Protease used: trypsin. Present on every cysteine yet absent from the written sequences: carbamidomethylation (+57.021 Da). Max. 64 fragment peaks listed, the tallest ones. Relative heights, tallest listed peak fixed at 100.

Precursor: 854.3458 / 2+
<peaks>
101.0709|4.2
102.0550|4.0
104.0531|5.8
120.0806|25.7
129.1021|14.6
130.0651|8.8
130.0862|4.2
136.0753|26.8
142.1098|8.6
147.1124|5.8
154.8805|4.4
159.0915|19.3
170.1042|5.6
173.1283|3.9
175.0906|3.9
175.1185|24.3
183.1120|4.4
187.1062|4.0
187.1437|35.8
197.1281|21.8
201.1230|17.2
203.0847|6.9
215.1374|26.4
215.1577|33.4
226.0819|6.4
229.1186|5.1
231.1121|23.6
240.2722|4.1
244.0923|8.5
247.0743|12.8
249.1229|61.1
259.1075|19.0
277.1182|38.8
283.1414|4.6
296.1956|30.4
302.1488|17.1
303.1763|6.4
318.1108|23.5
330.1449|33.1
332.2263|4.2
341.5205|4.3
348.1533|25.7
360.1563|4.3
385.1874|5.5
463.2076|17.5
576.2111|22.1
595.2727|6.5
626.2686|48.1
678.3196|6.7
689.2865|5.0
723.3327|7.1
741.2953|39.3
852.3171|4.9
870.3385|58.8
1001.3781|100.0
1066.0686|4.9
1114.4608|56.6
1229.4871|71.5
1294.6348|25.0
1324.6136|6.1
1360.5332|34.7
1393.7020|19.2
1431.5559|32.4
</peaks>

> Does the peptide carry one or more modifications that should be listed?
The answer is no.

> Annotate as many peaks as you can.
{"102.0550": "a1", "104.0531": "immonium M", "120.0806": "immonium F", "136.0753": "immonium Y", "175.0906": "internal AM-CO", "175.1185": "y1", "201.1230": "internal DL-CO", "203.0847": "internal AM", "229.1186": "internal DL", "247.0743": "internal MD", "249.1229": "a2", "259.1075": "b2-H2O", "277.1182": "b2", "303.1763": "y3", "318.1108": "internal AMD", "330.1449": "b3-H2O", "348.1533": "b3", "360.1563": "internal MDL", "463.2076": "y4", "576.2111": "b5-H2O", "626.2686": "y5", "689.2865": "b6-H2O", "741.2953": "y6", "870.3385": "y7", "1001.3781": "y8", "1114.4608": "y9", "1229.4871": "y10", "1360.5332": "y11", "1431.5559": "y12"}

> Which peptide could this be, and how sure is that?
#1 EFAMDLMEDYCGAR	confident, 99%